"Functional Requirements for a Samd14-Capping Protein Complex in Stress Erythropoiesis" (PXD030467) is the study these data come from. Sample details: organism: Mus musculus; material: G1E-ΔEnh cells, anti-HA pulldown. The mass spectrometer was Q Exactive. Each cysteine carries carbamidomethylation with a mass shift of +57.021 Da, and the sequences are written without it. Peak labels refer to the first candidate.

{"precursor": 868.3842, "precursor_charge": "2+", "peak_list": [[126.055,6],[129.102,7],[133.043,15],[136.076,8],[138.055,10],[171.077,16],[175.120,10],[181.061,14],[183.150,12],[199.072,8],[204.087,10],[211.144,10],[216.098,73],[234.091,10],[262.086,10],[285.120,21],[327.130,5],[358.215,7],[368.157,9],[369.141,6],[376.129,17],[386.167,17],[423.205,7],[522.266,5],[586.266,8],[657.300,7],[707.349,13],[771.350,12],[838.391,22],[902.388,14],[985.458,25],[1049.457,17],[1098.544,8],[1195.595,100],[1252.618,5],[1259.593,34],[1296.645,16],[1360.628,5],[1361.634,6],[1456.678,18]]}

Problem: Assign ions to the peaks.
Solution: [(175.120, "y1"), (423.205, "y3"), (586.266, "y4"), (657.300, "y5"), (771.350, "y6"), (902.388, "y7"), (1049.457, "y8"), (1259.593, "y10"), (216.098, "b2"), (376.129, "b3"), (522.266, "y4-CH4SO"), (707.349, "y6-CH4SO"), (838.391, "y7-CH4SO"), (985.458, "y8-CH4SO"), (1098.544, "y9-CH4SO"), (1195.595, "y10-CH4SO"), (1296.645, "y11-CH4SO"), (1456.678, "y12-CH4SO"), (199.072, "b2-NH3"), (358.215, "int. PLF"), (133.043, "immonium C(cam)"), (136.076, "immonium Y")]

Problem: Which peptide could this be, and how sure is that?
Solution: SQCTPLFMNAYTM(ox)R [almost certain]

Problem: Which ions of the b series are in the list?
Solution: b2 and b3.

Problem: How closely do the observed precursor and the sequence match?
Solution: Against the calculated m/z of 868.3837, the error is +0.6 ppm.

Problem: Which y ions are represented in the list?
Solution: y1, y3, y4, y5, y6, y7, y8 and y10.

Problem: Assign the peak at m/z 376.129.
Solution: You are looking at b3 at m/z 376.129, which corresponds to the first 3 residues (SQC), charge 1+.